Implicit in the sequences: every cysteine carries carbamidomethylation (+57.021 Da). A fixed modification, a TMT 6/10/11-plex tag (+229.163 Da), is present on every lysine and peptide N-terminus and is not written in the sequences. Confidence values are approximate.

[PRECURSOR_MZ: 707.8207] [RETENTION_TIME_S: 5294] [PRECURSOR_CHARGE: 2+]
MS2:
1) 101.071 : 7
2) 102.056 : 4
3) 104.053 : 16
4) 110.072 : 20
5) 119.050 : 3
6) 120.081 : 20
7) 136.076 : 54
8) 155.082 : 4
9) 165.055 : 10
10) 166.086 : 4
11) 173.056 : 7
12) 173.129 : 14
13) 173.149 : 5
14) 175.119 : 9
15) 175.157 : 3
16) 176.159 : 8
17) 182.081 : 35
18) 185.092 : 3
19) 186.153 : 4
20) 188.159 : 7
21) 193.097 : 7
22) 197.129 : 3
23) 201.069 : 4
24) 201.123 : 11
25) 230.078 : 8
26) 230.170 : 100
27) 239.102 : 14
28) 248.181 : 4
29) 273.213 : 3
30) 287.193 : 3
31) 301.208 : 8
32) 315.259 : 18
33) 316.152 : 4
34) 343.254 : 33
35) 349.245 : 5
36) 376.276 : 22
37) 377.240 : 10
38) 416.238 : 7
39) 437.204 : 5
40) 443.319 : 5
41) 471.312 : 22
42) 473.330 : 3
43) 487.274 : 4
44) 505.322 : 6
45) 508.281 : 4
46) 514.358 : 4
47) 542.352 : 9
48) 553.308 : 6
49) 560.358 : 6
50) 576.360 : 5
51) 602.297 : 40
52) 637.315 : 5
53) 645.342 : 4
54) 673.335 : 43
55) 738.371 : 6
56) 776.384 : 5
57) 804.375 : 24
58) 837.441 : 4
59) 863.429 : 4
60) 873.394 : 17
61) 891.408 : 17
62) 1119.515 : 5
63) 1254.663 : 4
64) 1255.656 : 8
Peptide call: GEADAMSLDGGY
Certainty: 99%
Formula: C56[13C]4H92N13[15N]O23S; Theoretical neutral mass: 1413.6285 Da; Precursor error: -1.2 ppm; Matched intensity: 53%; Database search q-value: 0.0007; Order not fixed by the main ion series: L8-D9
Matched peaks: E immonium 102.06, M immonium 104.05, Y immonium 136.08, y1 182.08, int(DGG) 230.08, whole tag 230.17, y2 239.10, b1 287.19, int(SLD) 316.15, b2 416.24, b3 487.27, b4 602.30, a5 645.34, b5 673.34, a6 776.38, b6 804.38, b7-H2O 873.39, b7 891.41, b9 1119.52

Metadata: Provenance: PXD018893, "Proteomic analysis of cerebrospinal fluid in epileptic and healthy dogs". This one is from Canis lupus familiaris. Recorded for this sample: material: cerebrospinal fluid. The proteins were cleaved with trypsin. Spectra from Q Exactive Plus.